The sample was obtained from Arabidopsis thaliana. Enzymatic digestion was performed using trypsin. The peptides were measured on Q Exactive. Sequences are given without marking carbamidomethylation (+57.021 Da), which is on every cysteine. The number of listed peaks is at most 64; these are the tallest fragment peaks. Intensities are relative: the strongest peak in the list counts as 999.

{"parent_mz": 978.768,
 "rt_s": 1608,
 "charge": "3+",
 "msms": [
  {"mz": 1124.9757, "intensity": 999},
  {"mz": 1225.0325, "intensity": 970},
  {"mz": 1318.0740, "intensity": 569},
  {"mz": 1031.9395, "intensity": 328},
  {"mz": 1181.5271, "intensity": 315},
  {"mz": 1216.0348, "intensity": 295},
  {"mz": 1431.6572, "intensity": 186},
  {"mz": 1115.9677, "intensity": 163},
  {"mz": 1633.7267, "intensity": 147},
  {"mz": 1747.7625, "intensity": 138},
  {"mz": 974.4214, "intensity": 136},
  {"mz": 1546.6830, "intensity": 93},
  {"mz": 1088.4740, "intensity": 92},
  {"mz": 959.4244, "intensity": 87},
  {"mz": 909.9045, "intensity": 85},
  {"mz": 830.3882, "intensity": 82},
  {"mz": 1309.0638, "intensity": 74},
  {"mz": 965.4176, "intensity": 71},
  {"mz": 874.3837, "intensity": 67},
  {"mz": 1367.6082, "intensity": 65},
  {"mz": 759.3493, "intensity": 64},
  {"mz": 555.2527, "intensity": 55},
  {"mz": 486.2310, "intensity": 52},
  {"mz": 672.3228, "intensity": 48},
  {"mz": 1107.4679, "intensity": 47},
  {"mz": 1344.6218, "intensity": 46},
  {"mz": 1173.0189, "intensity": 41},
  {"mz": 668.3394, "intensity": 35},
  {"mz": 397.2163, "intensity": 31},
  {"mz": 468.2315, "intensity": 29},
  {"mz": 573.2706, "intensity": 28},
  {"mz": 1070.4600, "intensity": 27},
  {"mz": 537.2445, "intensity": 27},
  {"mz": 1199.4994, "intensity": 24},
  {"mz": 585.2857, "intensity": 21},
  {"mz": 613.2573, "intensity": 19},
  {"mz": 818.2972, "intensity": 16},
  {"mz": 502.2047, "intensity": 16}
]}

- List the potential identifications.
  EAVWSIWDEANSDSKQEEASSTSYSK
Assignment confidence: 0.99
Alternatives: -

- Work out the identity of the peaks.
  585.2857 y5, 672.3228 y6, 759.3493 y7, 830.3882 y8, 959.4244 y9, 1088.4740 y10, 1344.6218 y12, 1431.6572 y13, 1546.6830 y14, 1633.7267 y15, 1747.7625 y16, 874.3837 y16++, 909.9045 y17++, 974.4214 y18++, 1031.9395 y19++, 1124.9757 y20++, 1181.5271 y21++, 1225.0325 y22++, 1318.0740 y23++, 1367.6082 y24++, 486.2310 b4, 573.2706 b5, 1070.4600 y10-H2O, 1199.4994 y11-NH3, 965.4176 y18-H2O++, 1115.9677 y20-H2O++, 1173.0189 y21-NH3++, 1216.0348 y22-H2O++, 1309.0638 y23-H2O++, 468.2315 b4-H2O, 555.2527 b5-H2O, 668.3394 b6-H2O